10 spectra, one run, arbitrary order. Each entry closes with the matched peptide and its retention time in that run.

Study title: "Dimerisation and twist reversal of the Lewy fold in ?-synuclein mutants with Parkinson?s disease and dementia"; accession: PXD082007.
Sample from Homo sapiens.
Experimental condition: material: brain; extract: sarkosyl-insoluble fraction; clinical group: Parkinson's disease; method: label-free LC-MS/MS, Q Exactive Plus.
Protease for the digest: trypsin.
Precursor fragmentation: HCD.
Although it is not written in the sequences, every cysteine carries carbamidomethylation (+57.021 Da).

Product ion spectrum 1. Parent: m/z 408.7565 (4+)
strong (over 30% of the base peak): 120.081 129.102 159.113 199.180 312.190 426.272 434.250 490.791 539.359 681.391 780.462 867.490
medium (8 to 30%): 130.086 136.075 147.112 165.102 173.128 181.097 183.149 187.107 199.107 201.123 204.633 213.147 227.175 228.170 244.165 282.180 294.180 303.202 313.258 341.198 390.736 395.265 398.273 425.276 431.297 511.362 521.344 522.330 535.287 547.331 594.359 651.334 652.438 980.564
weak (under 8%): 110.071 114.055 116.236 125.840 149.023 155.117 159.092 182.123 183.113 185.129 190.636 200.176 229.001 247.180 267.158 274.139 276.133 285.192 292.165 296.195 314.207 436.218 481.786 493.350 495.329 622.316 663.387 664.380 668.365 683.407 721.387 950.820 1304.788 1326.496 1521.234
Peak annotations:
| m/z | ion |
|---|---|
| 147.112 | y1+ +K |
| 303.202 | y3+ +GV |
| 431.297 | y4+ +K |
| 594.359 | y5+ +Y |
| 681.391 | y6+ +S |
| 341.198 | y6++ |
| 780.462 | y7+ +V |
| 390.736 | y7++ |
| 867.490 | y8+ +S |
| 434.250 | y8++ |
| 980.564 | y9+ +L |
| 490.791 | y9++ |
| 547.331 | y10++ +I |
| 228.170 | b2+ +KV |
| 426.272 | b4+ +PT |
| 539.359 | b5+ +I |
| 652.438 | b6+ +I |
| 129.102 | y1-H2O+ |
| 130.086 | y1-NH3+ |
| 285.192 | y3-H2O+ |
| 663.387 | y6-H2O+ |
| 481.786 | y9-H2O++ |
| 204.633 | b4-H2O++ |
| 521.344 | b5-H2O+ |
| 522.330 | b5-NH3+ |
| 200.176 | a2+ |
| 398.273 | a4+ |
| 511.362 | a5+ |
| 159.113 | internal SV-CO |
| 173.128 | internal LS-CO |
| 181.097 | internal PT-H2O |
| 183.113 | internal LS-H2O |
| 187.107 | internal SV |
| 199.107 | internal PT |
| 199.180 | internal II-CO |
| 201.123 | internal LS |
| 227.175 | internal II |
| 274.139 | internal SVS |
| 292.165 | internal YK |
| 294.180 | internal PTI-H2O |
| 296.195 | internal ILS-H2O |
| 312.190 | internal PTI |
| 314.207 | internal ILS |
| 425.276 | internal PTII |
| 436.218 | internal SYKG |
| 136.075 | imm(Y) |
Matches: {"KVPTIILSVSYKGVK": "99%"}
RT (min): 118.7

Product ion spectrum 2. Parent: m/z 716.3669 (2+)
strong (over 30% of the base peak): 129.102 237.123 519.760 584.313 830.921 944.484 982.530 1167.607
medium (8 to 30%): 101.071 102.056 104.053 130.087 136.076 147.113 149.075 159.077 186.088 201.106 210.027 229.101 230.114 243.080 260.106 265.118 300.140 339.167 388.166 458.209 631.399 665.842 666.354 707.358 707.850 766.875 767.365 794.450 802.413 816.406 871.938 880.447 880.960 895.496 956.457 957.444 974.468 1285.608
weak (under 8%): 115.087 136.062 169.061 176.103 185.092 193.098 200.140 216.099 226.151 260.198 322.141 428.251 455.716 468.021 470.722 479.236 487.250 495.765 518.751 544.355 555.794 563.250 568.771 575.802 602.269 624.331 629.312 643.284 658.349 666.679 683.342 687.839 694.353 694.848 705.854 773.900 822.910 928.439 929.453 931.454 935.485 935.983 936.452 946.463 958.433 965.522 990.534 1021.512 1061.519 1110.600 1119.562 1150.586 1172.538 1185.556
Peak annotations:
| m/z | ion |
|---|---|
| 147.113 | y1+ +K |
| 260.198 | y2+ +I |
| 544.355 | y4+ +RQ |
| 631.399 | y5+ +S |
| 794.450 | y6+ +Y |
| 895.496 | y7+ +T |
| 982.530 | y8+ +S |
| 1110.600 | y9+ +Q |
| 555.794 | y9++ |
| 1167.607 | y10+ +G |
| 584.313 | y10++ |
| 665.842 | y11++ +Y |
| 265.118 | b2+ +TY |
| 322.141 | b3+ +G |
| 1172.538 | b10+ |
| 1285.608 | b11+ +I |
| 129.102 | y1-H2O+ |
| 130.087 | y1-NH3+ |
| 965.522 | y8-NH3+ |
| 1150.586 | y10-NH3+ |
| 575.802 | y10-NH3++ |
| 237.123 | a2+ |
| 707.358 | prec-H2O++ |
| 707.850 | prec-NH3++ |
| 101.071 | imm(Q) |
| 136.076 | imm(Y) |
Matches: {"TYGQSTYSRQIK": "99%"}
RT (min): 26.1

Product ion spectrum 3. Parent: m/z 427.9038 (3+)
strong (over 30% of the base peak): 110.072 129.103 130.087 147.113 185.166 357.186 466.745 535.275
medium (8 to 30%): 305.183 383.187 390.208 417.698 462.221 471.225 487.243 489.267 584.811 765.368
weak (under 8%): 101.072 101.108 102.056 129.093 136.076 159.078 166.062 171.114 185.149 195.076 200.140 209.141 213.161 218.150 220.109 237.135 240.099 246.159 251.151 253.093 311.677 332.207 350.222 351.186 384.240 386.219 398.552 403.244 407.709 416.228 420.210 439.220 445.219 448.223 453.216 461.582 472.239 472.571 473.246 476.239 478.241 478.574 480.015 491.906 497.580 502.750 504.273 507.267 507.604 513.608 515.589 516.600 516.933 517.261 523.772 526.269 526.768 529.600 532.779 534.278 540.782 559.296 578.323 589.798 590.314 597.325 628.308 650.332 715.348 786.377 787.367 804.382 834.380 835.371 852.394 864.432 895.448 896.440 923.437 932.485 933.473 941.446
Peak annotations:
| m/z | ion |
|---|---|
| 147.113 | y1+ +K |
| 218.150 | y2+ +A |
| 305.183 | y3+ +S |
| 420.210 | y4+ +D |
| 590.314 | y6+ +GL |
| 932.485 | y9+ +GRE |
| 466.745 | y9++ |
| 535.275 | y10++ +H |
| 357.186 | y10+++ |
| 584.811 | y11++ +V |
| 390.208 | y11+++ |
| 213.161 | b2+ +LV |
| 350.222 | b3+ +H |
| 489.267 | b9++ |
| 532.779 | b10++ +S |
| 129.103 | y1-H2O+ |
| 130.087 | y1-NH3+ |
| 200.140 | y2-H2O+ |
| 526.269 | y10-H2O++ |
| 526.768 | y10-NH3++ |
| 332.207 | b3-H2O+ |
| 523.772 | b10-H2O++ |
| 559.296 | b11-H2O++ |
| 185.166 | a2+ |
| 159.078 | internal SA |
| 171.114 | internal GL |
| 209.141 | internal VH-CO |
| 237.135 | internal VH |
| 101.108 | imm(K) |
| 102.056 | imm(E) |
| 110.072 | imm(H) |
Matches: {"LVHGREGLDSAK": "99%"}
RT (min): 14.2

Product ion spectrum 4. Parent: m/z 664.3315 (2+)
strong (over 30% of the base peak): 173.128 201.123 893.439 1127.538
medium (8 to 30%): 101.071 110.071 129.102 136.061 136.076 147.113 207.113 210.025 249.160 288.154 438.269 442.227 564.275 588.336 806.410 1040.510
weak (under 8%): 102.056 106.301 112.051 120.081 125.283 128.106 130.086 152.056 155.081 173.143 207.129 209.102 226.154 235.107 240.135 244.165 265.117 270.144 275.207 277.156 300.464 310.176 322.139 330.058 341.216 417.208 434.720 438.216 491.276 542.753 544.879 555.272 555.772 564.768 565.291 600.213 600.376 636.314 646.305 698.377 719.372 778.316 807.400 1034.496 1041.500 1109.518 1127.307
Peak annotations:
| m/z | ion |
|---|---|
| 147.113 | y1+ +K |
| 275.207 | y2+ +K |
| 491.276 | y4+ +SE |
| 588.336 | y5+ +P |
| 719.372 | y6+ +M |
| 806.410 | y7+ +S |
| 893.439 | y8+ +S |
| 1040.510 | y9+ +F |
| 1127.538 | y10+ +S |
| 564.275 | y10++ |
| 201.123 | b2+ +TV |
| 288.154 | b3+ +S |
| 129.102 | y1-H2O+ |
| 130.086 | y1-NH3+ |
| 438.216 | y8-H2O++ |
| 1109.518 | y10-H2O+ |
| 555.272 | y10-H2O++ |
| 270.144 | b3-H2O+ |
| 417.208 | b4-H2O+ |
| 173.128 | a2+ |
| 207.113 | internal SF-CO |
| 235.107 | internal SF |
| 322.139 | internal SFS |
| 442.227 | internal PSEK |
| 102.056 | imm(E) |
| 120.081 | imm(F) |
| 555.772 | y10-H2O++ isotope |
Matches: {"TVSFSSMPSEKK": "99%"}
RT (min): 51.4

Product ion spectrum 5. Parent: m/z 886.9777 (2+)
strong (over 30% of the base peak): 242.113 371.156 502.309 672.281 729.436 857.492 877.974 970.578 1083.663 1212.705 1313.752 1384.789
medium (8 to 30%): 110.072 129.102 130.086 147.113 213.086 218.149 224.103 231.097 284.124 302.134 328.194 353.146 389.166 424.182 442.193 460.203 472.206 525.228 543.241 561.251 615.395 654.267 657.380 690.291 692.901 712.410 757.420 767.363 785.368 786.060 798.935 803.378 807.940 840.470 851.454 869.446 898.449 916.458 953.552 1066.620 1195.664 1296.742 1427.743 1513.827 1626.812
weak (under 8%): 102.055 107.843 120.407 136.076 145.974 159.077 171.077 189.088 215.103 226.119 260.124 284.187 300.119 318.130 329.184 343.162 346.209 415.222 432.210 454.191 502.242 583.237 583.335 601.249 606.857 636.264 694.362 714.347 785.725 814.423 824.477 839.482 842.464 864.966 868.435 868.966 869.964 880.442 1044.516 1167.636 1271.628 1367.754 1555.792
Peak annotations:
| m/z | ion |
|---|---|
| 147.113 | y1+ +K |
| 218.149 | y2+ +A |
| 346.209 | y3+ +Q |
| 502.309 | y4+ +R |
| 615.395 | y5+ +I |
| 729.436 | y6+ +N |
| 857.492 | y7+ +Q |
| 970.578 | y8+ +L |
| 1083.663 | y9+ +L |
| 1212.705 | y10+ +E |
| 606.857 | y10++ |
| 1313.752 | y11+ +T |
| 657.380 | y11++ |
| 1384.789 | y12+ +A |
| 692.901 | y12++ |
| 1513.827 | y13+ +E |
| 757.420 | y13++ |
| 807.940 | y14++ +T |
| 851.454 | y15++ +S |
| 159.077 | b2+ +AS |
| 260.124 | b3+ +T |
| 389.166 | b4+ +E |
| 460.203 | b5+ +A |
| 561.251 | b6+ +T |
| 690.291 | b7+ +E |
| 803.378 | b8+ +L |
| 916.458 | b9+ +L |
| 1044.516 | b10+ +Q |
| 1427.743 | b13+ +NIR |
| 1555.792 | b14+ +Q |
| 129.102 | y1-H2O+ |
| 130.086 | y1-NH3+ |
| 329.184 | y3-NH3+ |
| 712.410 | y6-NH3+ |
| 840.470 | y7-NH3+ |
| 953.552 | y8-NH3+ |
| 1367.754 | y12-NH3+ |
| 798.935 | y14-H2O++ |
| 242.113 | b3-H2O+ |
| 371.156 | b4-H2O+ |
| 442.193 | b5-H2O+ |
| 543.241 | b6-H2O+ |
| 672.281 | b7-H2O+ |
| 785.368 | b8-H2O+ |
| 898.449 | b9-H2O+ |
| 432.210 | a5+ |
| 877.974 | prec-H2O++ |
| 171.077 | internal ST-H2O |
| 189.088 | internal ST |
| 213.086 | internal TE-H2O |
| 231.097 | internal TE |
| 284.124 | internal TEA-H2O |
| 300.119 | internal STE-H2O |
| 302.134 | internal TEA |
| 318.130 | internal STE |
| 102.055 | imm(E) |
Matches: {"ASTEATELLQNIRQAK": "99%"}
RT (min): 121.7

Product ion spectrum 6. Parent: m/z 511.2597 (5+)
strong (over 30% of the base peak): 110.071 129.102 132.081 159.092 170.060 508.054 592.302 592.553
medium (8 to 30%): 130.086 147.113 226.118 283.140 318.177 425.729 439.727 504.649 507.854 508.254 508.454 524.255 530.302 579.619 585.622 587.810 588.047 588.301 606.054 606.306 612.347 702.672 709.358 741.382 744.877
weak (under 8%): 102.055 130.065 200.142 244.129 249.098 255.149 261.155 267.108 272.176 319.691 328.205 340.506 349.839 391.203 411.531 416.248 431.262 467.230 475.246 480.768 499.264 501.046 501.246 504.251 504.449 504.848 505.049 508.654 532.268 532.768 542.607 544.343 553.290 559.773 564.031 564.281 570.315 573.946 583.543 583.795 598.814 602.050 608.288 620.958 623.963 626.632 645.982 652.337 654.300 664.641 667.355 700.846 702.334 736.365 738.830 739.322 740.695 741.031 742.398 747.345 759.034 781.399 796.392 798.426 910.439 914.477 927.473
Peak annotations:
| m/z | ion |
|---|---|
| 147.113 | y1+ +K |
| 261.155 | y2+ +N |
| 318.177 | y3+ +G |
| 431.262 | y4+ +L |
| 544.343 | y5+ +L |
| 416.248 | y7++ +RM |
| 480.768 | y8++ +E |
| 530.302 | y9++ +V |
| 587.810 | y10++ +D |
| 652.337 | y11++ +E |
| 709.358 | y12++ +N |
| 744.877 | y13++ +A |
| 542.607 | y14+++ +H |
| 585.622 | y15+++ +E |
| 623.963 | y16+++ +D |
| 570.315 | b4+ |
| 798.426 | b6+ +ID |
| 927.473 | b7+ +E |
| 532.768 | b8++ +H |
| 747.345 | b12++ |
| 626.632 | b15+++ +VER |
| 129.102 | y1-H2O+ |
| 130.086 | y1-NH3+ |
| 244.129 | y2-NH3+ |
| 700.846 | y12-NH3++ |
| 736.365 | y13-NH3++ |
| 553.290 | b4-NH3+ |
| 781.399 | b6-NH3+ |
| 391.203 | b6-NH3++ |
| 910.439 | b7-NH3+ |
| 524.255 | b8-NH3++ |
| 559.773 | b9-NH3++ |
| 738.830 | b12-NH3++ |
| 272.176 | a2+ |
| 507.854 | prec-NH3^5 |
| 499.264 | internal RNID |
| 102.055 | imm(E) |
| 110.071 | imm(H) |
| 159.092 | imm(W) |
| 508.054 | prec-NH3^5 isotope |
| 508.254 | prec-NH3^5 2nd isotope |
| 508.454 | prec-NH3^5 3rd isotope |
Matches: {"WLRNIDEHANEDVERMLLGNK": "99%"}
RT (min): 141.9

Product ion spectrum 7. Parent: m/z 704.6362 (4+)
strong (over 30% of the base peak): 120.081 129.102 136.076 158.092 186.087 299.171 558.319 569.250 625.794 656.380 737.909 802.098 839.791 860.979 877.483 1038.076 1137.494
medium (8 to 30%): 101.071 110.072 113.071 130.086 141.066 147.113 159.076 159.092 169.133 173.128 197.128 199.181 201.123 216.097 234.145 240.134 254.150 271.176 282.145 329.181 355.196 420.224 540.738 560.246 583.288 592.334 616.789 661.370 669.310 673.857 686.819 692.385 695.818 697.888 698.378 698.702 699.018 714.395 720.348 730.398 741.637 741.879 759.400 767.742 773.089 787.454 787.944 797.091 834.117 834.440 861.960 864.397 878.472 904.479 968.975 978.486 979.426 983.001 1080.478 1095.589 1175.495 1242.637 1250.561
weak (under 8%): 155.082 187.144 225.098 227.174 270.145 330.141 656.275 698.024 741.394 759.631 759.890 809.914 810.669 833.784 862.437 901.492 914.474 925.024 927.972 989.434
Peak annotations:
| m/z | ion |
|---|---|
| 147.113 | y1+ +K |
| 558.319 | y9++ |
| 656.380 | y11++ +PV |
| 737.909 | y12++ +Y |
| 787.454 | y13++ +V |
| 860.979 | y14++ +F |
| 925.024 | y15++ +K |
| 1038.076 | y17++ +PE |
| 692.385 | y17+++ |
| 730.398 | y18+++ +N |
| 773.089 | y19+++ +Q |
| 802.098 | y20+++ +S |
| 839.791 | y21+++ +L |
| 877.483 | y22+++ +L |
| 186.087 | b2+ +NA |
| 299.171 | b3+ +L |
| 741.394 | b7+ |
| 1095.589 | b10+ +PEK |
| 1242.637 | b11+ +F |
| 129.102 | y1-H2O+ |
| 130.086 | y1-NH3+ |
| 282.145 | b3-NH3+ |
| 158.092 | a2+ |
| 271.176 | a3+ |
| 169.133 | internal PV-CO |
| 173.128 | internal LS-CO |
| 197.128 | internal PV |
| 199.181 | internal LL-CO |
| 201.123 | internal LS |
| 216.097 | internal SQ |
| 227.174 | internal LL |
| 329.181 | internal LSQ |
| 330.141 | internal SQN |
| 355.196 | internal PEK |
| 101.071 | imm(Q) |
| 120.081 | imm(F) |
| 136.076 | imm(Y) |
Matches: {"NALLSQNPEKFVYPVPYTTRPPRK": "99%"}
RT (min): 131.2

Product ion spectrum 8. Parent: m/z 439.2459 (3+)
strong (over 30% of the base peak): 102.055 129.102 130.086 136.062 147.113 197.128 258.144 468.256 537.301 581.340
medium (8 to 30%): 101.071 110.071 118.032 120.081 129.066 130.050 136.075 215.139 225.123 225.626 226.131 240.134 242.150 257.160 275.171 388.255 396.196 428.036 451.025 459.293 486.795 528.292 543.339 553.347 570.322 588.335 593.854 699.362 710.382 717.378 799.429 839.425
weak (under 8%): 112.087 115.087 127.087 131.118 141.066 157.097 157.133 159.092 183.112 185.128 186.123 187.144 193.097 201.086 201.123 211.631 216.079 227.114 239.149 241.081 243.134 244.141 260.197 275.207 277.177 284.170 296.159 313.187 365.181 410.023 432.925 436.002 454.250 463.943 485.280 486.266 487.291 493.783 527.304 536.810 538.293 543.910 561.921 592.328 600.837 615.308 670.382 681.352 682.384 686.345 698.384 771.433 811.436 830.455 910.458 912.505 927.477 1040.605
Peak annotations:
| m/z | ion |
|---|---|
| 147.113 | y1+ +K |
| 275.171 | y2+ +Q |
| 388.255 | y3+ +L |
| 459.293 | y4+ +A |
| 588.335 | y5+ +E |
| 717.378 | y6+ +E |
| 830.455 | y7+ +I |
| 493.783 | y8++ +R |
| 537.301 | y9++ +S |
| 243.134 | b2+ +EL |
| 486.266 | b4+ +SR |
| 129.102 | y1-H2O+ |
| 130.086 | y1-NH3+ |
| 257.160 | y2-H2O+ |
| 258.144 | y2-NH3+ |
| 570.322 | y5-H2O+ |
| 699.362 | y6-H2O+ |
| 528.292 | y9-H2O++ |
| 225.123 | b2-H2O+ |
| 468.256 | b4-H2O+ |
| 581.340 | b5-H2O+ |
| 710.382 | b6-H2O+ |
| 839.425 | b7-H2O+ |
| 910.458 | b8-H2O+ |
| 102.055 | a1+ |
| 215.139 | a2+ |
| 157.133 | internal AL-CO |
| 183.112 | internal LS-H2O |
| 185.128 | internal AL |
| 201.086 | internal EA |
| 201.123 | internal LS |
| 226.131 | internal SR-H2O |
| 242.150 | internal LQ |
| 244.141 | internal SR |
| 313.187 | internal ALQ |
| 101.071 | imm(Q) |
| 112.087 | imm(R-NH3) |
Matches: {"ELSRIEEALQK": "99%"}
RT (min): 80.0

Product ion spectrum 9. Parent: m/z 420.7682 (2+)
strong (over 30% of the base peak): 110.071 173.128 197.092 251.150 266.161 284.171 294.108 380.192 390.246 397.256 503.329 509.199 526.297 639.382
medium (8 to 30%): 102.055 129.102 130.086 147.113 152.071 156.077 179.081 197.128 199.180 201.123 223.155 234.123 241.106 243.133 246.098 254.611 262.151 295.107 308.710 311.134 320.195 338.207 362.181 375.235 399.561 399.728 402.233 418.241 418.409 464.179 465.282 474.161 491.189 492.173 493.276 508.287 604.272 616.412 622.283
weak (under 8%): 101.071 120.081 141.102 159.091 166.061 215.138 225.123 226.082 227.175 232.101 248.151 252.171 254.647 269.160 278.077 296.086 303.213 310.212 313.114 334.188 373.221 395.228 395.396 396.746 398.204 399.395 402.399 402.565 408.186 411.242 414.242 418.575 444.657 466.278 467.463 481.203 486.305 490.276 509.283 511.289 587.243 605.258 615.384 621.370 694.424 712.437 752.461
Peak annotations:
| m/z | ion |
|---|---|
| 147.113 | y1+ +K |
| 303.213 | y2+ +R |
| 390.246 | y3+ +S |
| 503.329 | y4+ +L |
| 252.171 | y4++ |
| 616.412 | y5+ +L |
| 308.710 | y5++ |
| 225.123 | b2+ +[-17.0265]-QL |
| 338.207 | b3+ +L |
| 694.424 | b6+ +LSR |
| 129.102 | y1-H2O+ |
| 130.086 | y1-NH3+ |
| 373.221 | y3-NH3+ |
| 486.305 | y4-NH3+ |
| 320.195 | b3-H2O+ |
| 197.128 | a2+ |
| 310.212 | a3+ |
| 101.071 | imm(Q) |
Matches: {"[-17.0265]-QLLLSRK": "95%"}
RT (min): 77.9

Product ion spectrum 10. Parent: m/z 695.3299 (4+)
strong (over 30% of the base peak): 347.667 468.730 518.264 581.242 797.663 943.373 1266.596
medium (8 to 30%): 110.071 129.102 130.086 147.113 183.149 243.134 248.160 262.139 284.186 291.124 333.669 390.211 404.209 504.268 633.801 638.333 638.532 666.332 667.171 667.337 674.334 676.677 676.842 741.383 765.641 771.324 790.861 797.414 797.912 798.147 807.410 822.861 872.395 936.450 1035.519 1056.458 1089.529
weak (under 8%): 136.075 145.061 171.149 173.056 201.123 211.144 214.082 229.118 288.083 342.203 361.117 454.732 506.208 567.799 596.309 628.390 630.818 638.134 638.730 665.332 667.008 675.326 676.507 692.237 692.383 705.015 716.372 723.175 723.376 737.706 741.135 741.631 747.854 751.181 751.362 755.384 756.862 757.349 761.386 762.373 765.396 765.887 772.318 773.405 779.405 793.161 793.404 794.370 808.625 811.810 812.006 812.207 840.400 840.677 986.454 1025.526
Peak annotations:
| m/z | ion |
|---|---|
| 147.113 | y1+ +K |
| 262.139 | y2+ +D |
| 506.208 | y4+ +DE |
| 771.324 | y6+ +HQ |
| 943.373 | y8+ +GD |
| 1056.458 | y9+ +I |
| 1266.596 | y11+ +PL |
| 633.801 | y11++ |
| 822.861 | y15++ |
| 872.395 | y16++ +V |
| 986.454 | y18++ +EV |
| 173.056 | b2+ +DG |
| 581.242 | b5+ +RDH |
| 291.124 | b5++ |
| 347.667 | b6++ +I |
| 807.410 | b7+ +I |
| 404.209 | b7++ |
| 936.450 | b8+ +E |
| 468.730 | b8++ |
| 1035.519 | b9+ +V |
| 518.264 | b9++ |
| 567.799 | b10++ +V |
| 596.309 | b11++ +G |
| 756.862 | b14++ +SSM[+15.9949] |
| 129.102 | y1-H2O+ |
| 130.086 | y1-NH3+ |
| 790.861 | y15-CH4SO++ |
| 840.400 | y16-CH4SO++ |
| 214.082 | b4-NH3++ |
| 630.818 | b12-H2O++ |
| 674.334 | b13-H2O++ |
| 747.854 | b14-H2O++ |
| 145.061 | a2+ |
| 183.149 | internal PL-CO |
| 201.123 | internal EV-CO |
| 211.144 | internal PL |
| 229.118 | internal EV |
| 243.134 | internal IE |
| 342.203 | internal IEV |
| 110.071 | imm(H) |
Matches: {"DGRDHIIEVVGSSM[+15.9949]PLIGDHQDEDK": "99%"}
RT (min): 115.5